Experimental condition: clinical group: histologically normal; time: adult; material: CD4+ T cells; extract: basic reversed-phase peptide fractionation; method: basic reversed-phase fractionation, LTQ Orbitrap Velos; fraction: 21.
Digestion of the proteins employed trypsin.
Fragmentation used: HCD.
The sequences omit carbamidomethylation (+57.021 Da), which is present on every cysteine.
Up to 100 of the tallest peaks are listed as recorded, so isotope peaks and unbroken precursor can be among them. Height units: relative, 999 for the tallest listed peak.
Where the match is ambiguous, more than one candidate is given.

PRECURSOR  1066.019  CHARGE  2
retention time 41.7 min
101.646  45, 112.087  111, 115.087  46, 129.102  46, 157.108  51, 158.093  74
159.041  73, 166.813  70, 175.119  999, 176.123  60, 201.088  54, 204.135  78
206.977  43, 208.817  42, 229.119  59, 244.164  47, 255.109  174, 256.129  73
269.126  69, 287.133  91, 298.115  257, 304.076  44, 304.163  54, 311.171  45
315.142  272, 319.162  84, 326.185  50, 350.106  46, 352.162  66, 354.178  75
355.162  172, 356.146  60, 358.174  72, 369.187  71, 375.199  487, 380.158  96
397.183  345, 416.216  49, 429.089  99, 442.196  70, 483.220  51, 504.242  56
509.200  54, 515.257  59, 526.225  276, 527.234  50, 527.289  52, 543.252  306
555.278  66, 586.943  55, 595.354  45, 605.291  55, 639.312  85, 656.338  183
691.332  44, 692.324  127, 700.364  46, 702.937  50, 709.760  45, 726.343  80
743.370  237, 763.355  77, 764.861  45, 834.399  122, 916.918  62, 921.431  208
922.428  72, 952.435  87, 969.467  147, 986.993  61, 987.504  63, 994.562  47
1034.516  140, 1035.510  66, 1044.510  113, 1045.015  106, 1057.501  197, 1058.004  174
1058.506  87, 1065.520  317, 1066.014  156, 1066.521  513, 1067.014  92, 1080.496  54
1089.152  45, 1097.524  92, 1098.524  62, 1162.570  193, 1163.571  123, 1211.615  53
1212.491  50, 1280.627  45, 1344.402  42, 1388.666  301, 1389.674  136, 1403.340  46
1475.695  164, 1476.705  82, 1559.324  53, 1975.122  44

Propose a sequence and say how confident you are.
[Carbamyl]-DRVEISPEQLSAASTEAER - confident

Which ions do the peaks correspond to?
175.119 [y1], 304.163 [y2], 375.199 [y3], 504.242 [y4], 605.291 [y5], 692.324 [y6], 763.355 [y7], 834.399 [y8], 921.431 [y9], 1034.516 [y10], 1162.570 [y11], 1388.666 [y13], 1475.695 [y14], 986.993 [y18++], 159.041 [b1], 315.142 [b2], 543.252 [b4], 656.338 [b5], 743.370 [b6], 969.467 [b8], 1097.524 [b9], 157.108 [y1-H2O], 158.093 [y1-NH3], 287.133 [y2-NH3], 358.174 [y3-NH3], 298.115 [b2-NH3], 397.183 [b3-NH3], 526.225 [b4-NH3], 639.312 [b5-NH3], 726.343 [b6-NH3], 952.435 [b8-NH3], 1080.496 [b9-NH3], 1280.627 [b11-NH3], 515.257 [a4], 1057.501 [precursor-NH3++], 1066.014 [precursor++], 201.088 [internal EA], 229.119 [internal VE], 355.162 [internal PEQ], 442.196 [internal SPEQ], 555.278 [internal PEQLS], 112.087 [imm(R-NH3)], 176.123 [y1 isotope], 922.428 [y9 isotope], 1058.004 [precursor-NH3++ isotope], 1058.506 [precursor-NH3++ 2nd isotope], 1098.524 [b9 isotope], 1163.571 [y11 isotope], 1389.674 [y13 isotope], 1476.705 [y14 isotope]

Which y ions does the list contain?
y1, y2, y3, y4, y5, y6, y7, y8, y9, y10, y11, y13, y14 and y18.

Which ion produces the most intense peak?
That's y1 at m/z 175.119, in other words the last residue (R), charge 1+.

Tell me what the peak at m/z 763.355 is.
That's y7 at m/z 763.355, in other words the last 7 residues (ASTEAER), charge 1+.